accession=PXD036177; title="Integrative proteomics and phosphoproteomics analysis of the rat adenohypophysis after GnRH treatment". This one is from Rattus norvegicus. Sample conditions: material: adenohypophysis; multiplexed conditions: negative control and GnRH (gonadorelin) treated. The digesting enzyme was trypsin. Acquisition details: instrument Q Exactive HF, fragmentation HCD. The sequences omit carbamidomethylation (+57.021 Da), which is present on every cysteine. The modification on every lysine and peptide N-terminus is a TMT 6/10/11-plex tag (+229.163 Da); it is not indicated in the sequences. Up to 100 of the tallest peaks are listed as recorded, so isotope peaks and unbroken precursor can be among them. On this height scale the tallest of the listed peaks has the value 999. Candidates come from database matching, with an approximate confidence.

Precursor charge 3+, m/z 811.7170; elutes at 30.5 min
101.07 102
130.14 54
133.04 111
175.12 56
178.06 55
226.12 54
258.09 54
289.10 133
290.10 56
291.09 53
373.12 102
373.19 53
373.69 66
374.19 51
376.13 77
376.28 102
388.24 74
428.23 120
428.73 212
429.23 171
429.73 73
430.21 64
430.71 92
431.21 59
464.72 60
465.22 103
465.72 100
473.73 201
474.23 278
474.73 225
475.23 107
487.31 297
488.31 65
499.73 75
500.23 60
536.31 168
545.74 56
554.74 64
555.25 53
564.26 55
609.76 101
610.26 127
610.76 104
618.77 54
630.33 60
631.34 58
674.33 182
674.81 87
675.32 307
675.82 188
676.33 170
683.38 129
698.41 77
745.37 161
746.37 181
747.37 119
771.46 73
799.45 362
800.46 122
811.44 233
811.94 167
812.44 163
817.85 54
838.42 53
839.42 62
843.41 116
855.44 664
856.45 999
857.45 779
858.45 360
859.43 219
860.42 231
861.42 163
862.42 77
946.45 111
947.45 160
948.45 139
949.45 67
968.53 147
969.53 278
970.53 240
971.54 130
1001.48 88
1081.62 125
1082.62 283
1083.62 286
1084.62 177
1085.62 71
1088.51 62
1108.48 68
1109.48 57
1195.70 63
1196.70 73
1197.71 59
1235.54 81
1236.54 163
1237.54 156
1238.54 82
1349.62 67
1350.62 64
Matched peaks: y1 = 376.28; y2 = 536.31; y3 = 683.38; y4 = 843.41; y6 = 1001.48; y7 = 1088.51; y12(2+) = 817.85; b2 = 388.24; b3 = 487.31; b6 = 698.41; b7 = 799.45; a7 = 771.46; imm(C(cam)) = 133.04; tag reporter = 130.14; b3 M+1 = 488.31; b7 M+1 = 800.46
Sequence: GTVPGGTPCDSSSGTCFCK
Probability: 99%
Molecular formula: C94[13C]8H163N25[15N]2O35S3
Calculated monoisotopic mass: 2432.1176 Da
Precursor error: +4.7 ppm
Share of listed intensity explained: 14%
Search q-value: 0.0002
Neutral mass: 2432.129 Da